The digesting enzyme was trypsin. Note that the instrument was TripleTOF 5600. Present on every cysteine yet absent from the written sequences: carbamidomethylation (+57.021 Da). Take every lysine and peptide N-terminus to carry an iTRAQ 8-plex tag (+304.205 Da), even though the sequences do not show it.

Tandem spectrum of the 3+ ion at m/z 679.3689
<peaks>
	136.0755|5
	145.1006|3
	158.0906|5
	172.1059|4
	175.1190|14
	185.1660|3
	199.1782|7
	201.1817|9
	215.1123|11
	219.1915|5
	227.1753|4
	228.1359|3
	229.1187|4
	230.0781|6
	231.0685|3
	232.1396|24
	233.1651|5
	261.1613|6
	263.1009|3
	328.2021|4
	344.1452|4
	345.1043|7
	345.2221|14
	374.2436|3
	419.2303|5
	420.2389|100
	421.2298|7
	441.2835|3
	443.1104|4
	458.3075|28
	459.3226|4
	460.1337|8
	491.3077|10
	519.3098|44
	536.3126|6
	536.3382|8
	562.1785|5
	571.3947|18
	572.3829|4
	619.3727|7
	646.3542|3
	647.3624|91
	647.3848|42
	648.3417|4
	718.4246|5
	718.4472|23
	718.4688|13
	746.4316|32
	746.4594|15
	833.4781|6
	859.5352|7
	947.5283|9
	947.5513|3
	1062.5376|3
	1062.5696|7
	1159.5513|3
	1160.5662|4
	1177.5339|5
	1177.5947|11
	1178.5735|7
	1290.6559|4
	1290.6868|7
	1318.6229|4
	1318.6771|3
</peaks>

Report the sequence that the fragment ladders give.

The precursor at m/z 679.3689, charge 3+, has a neutral mass of 2035.085 Da.

Reading the y ions from the C-terminus, with water plus a proton (19.018) as the start:
y1 175.1190: +156.1012 = R
y2 232.1396: +57.0206 = G
y3 345.2221: +113.0825 = L/I
y4 458.3075: +113.0854 = L/I
y5 571.3947: +113.0872 = L/I
y6 718.4688: +147.0741 = F
y7 833.4781: +115.0093 = D
y8 947.5283: +114.0502 = N
y9 1062.5696: +115.0413 = D
y10 1177.5947: +115.0251 = D
The gap from the last y ion to the whole peptide (MH+) is 858.50, which corresponds to a gap (residues unknown)

b series, N-terminal residue first, counted from a proton (1.007):
b1 420.2389: +419.2316 = D with the terminal +304.21
b2 519.3098: +99.0709 = V
b3 647.3624: +128.0526 = Q
b4 746.4316: +99.0692 = V
b5 859.5352: +113.1036 = L/I

Assigned peptide DVQVLDDNDFILIGR, theoretical mass 2035.089 Da. The masses do not tell L from I, so that choice is not read from the ladders.

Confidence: confident
Ions assigned: b1 420.2389, b3 647.3624, b2 519.3098, b4 746.4316, y4 458.3075, y2 232.1396, y5 571.3947, y1 175.1190, y3 345.2221, y6 718.4688, y2-17 215.1123, y10 1177.5947, a2 491.3077, y8 947.5283, int(DDND) 460.1337, int(IL-28) 199.1782, a3 619.3727, y9 1062.5696, b5 859.5352, int(DDN) 345.1043, int(DN) 230.0781, int(FI) 261.1613, y7 833.4781, y1-17 158.0906, int(FI-28) 233.1651, int(IL) 227.1753, y3-17 328.2021, int(LD) 229.1187, int(LDD) 344.1452, y11 1290.6559, y10-17 1160.5662, b9 1318.6229, int(DF) 263.1009, int(FIL) 374.2436, int(VQ) 228.1359, y10-18 1159.5513, y4-17 441.2835